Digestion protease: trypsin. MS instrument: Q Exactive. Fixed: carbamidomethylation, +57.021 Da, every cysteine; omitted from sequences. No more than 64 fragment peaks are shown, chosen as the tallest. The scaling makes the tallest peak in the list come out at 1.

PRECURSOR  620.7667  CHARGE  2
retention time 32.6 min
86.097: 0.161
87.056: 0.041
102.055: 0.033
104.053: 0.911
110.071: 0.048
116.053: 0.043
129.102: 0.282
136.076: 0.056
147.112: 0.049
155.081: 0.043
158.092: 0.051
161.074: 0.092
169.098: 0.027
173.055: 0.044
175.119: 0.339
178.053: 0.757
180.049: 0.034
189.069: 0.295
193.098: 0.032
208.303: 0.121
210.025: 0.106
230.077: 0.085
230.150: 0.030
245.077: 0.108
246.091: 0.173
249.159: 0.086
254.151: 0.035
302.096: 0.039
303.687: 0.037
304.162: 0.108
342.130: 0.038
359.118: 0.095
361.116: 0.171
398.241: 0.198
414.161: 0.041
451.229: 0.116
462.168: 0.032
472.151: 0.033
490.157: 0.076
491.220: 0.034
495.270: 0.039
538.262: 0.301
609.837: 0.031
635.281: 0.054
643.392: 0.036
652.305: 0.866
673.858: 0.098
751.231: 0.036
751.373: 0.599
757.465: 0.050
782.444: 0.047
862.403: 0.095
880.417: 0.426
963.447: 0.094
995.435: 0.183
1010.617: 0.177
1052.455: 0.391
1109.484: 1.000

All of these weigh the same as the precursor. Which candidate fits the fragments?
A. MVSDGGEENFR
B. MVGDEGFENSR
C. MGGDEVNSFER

C, i.e. MGGDEVNSFER. In terms of matched b and y ions, the counts are 2 for A, 3 for B and 14 for C.

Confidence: confident, 99%
Fragment annotation: y1+ = 175.12, y2+ = 304.16, y3+ = 451.23, y4+ = 538.26, y5+ = 652.31, y6+ = 751.37, y7+ = 880.42, y8+ = 995.44, y9+ = 1052.46, y10+ = 1109.48, b2+ = 189.07, b3+ = 246.09, b4+ = 361.12, b5+ = 490.16, y1-NH3+ = 158.09, y5-NH3+ = 635.28, y7-H2O+ = 862.40, b5-H2O+ = 472.15, a2+ = 161.07, a5+ = 462.17, int GD = 173.06, int GGD = 230.08, int DE = 245.08, int GDE = 302.10, int GGDE = 359.12, imm. N = 87.06, imm. E = 102.06, imm. M = 104.05